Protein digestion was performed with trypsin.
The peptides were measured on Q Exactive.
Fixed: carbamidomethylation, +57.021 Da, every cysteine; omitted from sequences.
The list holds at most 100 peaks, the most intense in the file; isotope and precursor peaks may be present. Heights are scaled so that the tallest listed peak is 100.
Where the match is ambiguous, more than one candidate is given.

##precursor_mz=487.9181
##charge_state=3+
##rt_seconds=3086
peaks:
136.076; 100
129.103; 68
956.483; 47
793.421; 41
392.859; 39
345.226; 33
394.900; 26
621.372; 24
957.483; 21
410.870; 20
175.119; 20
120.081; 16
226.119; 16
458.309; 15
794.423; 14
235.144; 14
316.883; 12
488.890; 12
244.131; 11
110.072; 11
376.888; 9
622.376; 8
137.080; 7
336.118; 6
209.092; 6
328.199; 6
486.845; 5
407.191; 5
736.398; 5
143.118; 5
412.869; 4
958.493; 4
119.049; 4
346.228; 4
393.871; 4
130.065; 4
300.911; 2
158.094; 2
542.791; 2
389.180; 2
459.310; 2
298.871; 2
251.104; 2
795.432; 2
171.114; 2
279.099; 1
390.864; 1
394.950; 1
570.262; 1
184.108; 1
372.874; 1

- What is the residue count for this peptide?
  12 amino acid residues.

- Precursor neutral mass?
  With 1.00728 as the proton mass, (m/z − 1.00728) × 3 = 1460.732 Da.

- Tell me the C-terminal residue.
  That is arginine (R).

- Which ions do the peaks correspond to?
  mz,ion
175.119,y1 +R
345.226,y3 +GI
458.309,y4 +I
621.372,y5 +Y
736.398,y6 +D
793.421,y7 +G
956.483,y8 +Y
542.791,y9^2 +K
158.094,y1-NH3
328.199,y3-NH3
235.144,a2
143.118,internal-IG-CO
171.114,internal-IG
244.131,internal-DK
251.104,internal-YD-CO
279.099,internal-YD
336.118,internal-YGD
407.191,internal-YDK
136.076,imm Y
137.080,imm Y+i
346.228,y3+i
459.310,y4+i
622.376,y5+i
794.423,y7+i
795.432,y7+2i
957.483,y8+i
958.493,y8+2i

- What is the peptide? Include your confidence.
  - VYDKYGDYIGIR: high

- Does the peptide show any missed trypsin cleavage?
  Yes; the enzyme missed 1, after K4.

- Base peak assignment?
  Peak at m/z 136.076, assigned imm Y: the immonium ion of tyrosine.